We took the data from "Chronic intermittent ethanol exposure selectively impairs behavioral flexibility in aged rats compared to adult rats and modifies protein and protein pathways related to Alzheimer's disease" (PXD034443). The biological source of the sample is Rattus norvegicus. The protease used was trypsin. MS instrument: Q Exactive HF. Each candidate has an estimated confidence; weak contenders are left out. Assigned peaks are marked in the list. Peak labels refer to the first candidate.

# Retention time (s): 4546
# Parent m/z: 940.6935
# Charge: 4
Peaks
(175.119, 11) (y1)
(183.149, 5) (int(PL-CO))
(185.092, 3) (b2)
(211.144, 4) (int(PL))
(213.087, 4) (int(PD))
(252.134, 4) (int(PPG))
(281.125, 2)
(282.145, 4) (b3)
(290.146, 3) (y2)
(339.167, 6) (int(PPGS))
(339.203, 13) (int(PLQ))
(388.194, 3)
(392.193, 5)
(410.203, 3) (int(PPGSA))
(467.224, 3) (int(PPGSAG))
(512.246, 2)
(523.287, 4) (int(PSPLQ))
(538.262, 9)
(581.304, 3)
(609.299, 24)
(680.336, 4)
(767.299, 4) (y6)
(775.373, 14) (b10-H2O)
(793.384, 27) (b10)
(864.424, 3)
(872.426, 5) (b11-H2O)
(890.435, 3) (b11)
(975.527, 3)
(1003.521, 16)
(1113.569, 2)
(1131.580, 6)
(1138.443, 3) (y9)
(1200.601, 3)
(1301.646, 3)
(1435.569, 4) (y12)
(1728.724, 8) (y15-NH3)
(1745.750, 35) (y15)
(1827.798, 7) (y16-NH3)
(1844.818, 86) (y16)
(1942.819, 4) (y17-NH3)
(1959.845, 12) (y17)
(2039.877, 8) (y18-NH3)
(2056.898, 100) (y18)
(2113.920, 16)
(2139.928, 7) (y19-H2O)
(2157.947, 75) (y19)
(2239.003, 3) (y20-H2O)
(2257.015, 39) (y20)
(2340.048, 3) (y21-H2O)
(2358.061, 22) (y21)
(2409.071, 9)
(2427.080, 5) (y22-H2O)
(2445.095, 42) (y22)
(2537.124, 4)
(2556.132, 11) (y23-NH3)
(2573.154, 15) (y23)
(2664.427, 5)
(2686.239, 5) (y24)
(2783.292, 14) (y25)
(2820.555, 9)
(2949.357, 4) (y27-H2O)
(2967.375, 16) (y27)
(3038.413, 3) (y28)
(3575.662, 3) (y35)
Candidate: [Acetyl]-AAPPGSAGAAPSPLQSTVTPDVPGRPAEQNETSC[Carbamidomethyl]EDR
P(correct): 98%
Mods: acetylation on the N-terminus and carbamidomethylation on C34
Theoretical neutral mass: 3758.7442 Da
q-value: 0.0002
Organism: Rattus norvegicus
Neutral mass: 3758.745 Da